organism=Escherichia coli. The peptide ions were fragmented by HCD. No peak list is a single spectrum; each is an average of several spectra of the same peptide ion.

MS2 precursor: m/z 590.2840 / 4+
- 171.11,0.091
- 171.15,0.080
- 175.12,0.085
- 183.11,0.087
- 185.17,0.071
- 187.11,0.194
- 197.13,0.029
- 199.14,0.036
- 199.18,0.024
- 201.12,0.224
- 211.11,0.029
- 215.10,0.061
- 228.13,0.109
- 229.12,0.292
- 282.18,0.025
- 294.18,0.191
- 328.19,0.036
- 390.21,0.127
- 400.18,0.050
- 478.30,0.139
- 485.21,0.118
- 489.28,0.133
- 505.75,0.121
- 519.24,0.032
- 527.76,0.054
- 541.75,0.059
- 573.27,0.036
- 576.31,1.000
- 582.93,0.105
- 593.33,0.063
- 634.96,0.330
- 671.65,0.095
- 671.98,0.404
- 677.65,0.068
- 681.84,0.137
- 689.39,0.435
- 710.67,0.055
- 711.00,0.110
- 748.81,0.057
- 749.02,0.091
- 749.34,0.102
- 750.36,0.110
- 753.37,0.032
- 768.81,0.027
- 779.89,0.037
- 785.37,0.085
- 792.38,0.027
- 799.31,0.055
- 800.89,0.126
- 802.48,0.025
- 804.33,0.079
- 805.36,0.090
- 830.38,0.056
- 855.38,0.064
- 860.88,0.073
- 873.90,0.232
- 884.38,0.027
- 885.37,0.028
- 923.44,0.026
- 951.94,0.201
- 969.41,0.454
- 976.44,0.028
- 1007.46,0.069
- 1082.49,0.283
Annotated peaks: 187.11 (VS internal), 201.12 (a(2)), 211.11 (b(2)-H2O), 215.10 (DV internal), 228.13 (VQ internal), 229.12 (b(2)), 294.18 (y(2)), 328.19 (b(3)), 400.18 (DVQG internal), 478.30 (y(4)), 582.93 (y(16)^3), 593.33 (y(5)), 634.96 (y(18)^3), 677.65 (y(19)^3), 681.84 (y(13)^2), 710.67 (y(20)^3), 711.00 (y(20)^3 iso1), 749.02 (y(21)^3), 749.34 (y(21)^3 iso1), 750.36 (y(14)^2), 830.38 (y(15)^2), 873.90 (y(16)^2), 923.44 (y(17)^2), 951.94 (y(18)^2), 976.44 (b(19)^2), 1007.46 (y(19)-NH3^2)
First choice: IDVQGVSC[Carbamidomethyl]HGSAPERGDN[Deamidated]AIFK
Est. probability: 99%
Other possibilities: -
Formula: C99H156N30O35S; Share of listed intensity explained: 40%; Bond coverage: 13 of 21; Source protein: Uncharacterized protein YgeY (ygeY, P65807); Location: 192-213